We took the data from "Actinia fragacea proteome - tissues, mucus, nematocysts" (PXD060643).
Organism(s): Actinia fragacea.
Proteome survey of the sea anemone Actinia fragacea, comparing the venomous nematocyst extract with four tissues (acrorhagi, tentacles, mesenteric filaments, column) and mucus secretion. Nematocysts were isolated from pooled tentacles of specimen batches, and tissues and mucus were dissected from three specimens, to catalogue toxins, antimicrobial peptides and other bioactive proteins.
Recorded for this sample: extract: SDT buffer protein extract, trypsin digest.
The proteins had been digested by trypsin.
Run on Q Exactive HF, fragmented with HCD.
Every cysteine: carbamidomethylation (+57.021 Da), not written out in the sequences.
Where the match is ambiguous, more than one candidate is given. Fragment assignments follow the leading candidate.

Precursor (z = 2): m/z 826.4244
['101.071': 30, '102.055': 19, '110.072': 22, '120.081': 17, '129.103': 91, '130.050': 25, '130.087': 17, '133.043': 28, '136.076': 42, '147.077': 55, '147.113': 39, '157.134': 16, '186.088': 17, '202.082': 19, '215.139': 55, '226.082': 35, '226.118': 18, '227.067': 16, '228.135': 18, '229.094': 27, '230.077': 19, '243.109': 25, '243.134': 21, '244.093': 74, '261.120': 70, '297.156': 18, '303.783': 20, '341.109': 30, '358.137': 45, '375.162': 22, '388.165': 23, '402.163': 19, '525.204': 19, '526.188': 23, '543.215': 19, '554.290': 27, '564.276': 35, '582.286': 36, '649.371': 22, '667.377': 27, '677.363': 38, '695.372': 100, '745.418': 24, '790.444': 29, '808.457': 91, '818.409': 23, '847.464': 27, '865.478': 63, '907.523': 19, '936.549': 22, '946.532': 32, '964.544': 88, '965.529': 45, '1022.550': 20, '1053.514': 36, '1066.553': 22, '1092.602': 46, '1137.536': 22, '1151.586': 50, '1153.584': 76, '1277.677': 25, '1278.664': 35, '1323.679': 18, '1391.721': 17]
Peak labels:
mz,ion
147.077,y1
261.120,y2
375.162,y3
243.134,b2
582.286,b5
695.372,b6
808.457,b7
865.478,b8
964.544,b9
1092.602,b10
1277.677,b12
1391.721,b13
130.050,y1-NH3
243.109,y2-H2O
244.093,y2-NH3
358.137,y3-NH3
543.215,y5-NH3
564.276,b5-H2O
677.363,b6-H2O
790.444,b7-H2O
847.464,b8-H2O
946.532,b9-H2O
102.055,a1
215.139,a2
554.290,a5
667.377,a6
936.549,a9
186.088,int. NA
228.135,int. VQ
229.094,int. NN
101.071,imm Q
110.072,imm H
Candidate: ELTTHLLGVQNANNQ (99%)
PTMs: none
Theoretical neutral mass: 1650.8325 Da
Precursor mass error: +1.0 ppm
Cleavages seen: 10 of 14
Protein match: A disintegrin and metalloproteinase with thrombospondin motifs 6-like (LOC116295527, A0A6P8I2U8)
Cleavage: one end was not made by the enzyme
Stretches of unproven order: E1-L2, T3-H5, N11-A12